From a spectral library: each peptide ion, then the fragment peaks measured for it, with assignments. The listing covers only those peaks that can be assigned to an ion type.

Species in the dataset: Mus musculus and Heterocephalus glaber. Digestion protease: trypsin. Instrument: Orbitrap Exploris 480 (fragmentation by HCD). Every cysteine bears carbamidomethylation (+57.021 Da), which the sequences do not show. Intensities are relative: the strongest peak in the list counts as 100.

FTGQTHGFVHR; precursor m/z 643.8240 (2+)
(615.34,100%) [y5]
(752.39,85%) [y6]
(853.44,57%) [y7]
(519.77,48%) [y9++]
(1038.52,48%) [y9]
(570.29,42%) [y10++]
(175.12,28%) [y1]
(221.13,24%) [a2]
(312.18,22%) [y2]
(376.70,22%) [y6++]
(120.08,20%) [imm(F)]
(249.12,19%) [b2]
(634.82,19%) [prec-H2O++]
(110.07,15%) [imm(H)]
(411.25,14%) [y3]
(427.22,12%) [y7++]
(558.32,12%) [y4]
(287.13,11%) [int. TGQ]
(1139.58,11%) [y10]
(561.78,10%) [y10-NH3++]
(981.50,10%) [y8]
(1021.49,10%) [y9-NH3]
(511.26,10%) [y9-NH3++]
(672.31,9%) [b6]
(482.74,9%) [y8-NH3++]
(434.20,9%) [b4]
(561.28,8%) [y10-H2O++]
(231.11,7%) [b2-H2O]
(975.47,7%) [b9]
(186.09,6%) [int. GQ]
(654.29,6%) [b6-H2O]
(295.15,6%) [y2-NH3]
(482.25,6%) [y8-H2O++]
(441.22,6%) [int. HGFV]
(510.76,5%) [y9-H2O++]
(729.33,5%) [b7]
(876.39,5%) [b8]
Confidence: confident, 99%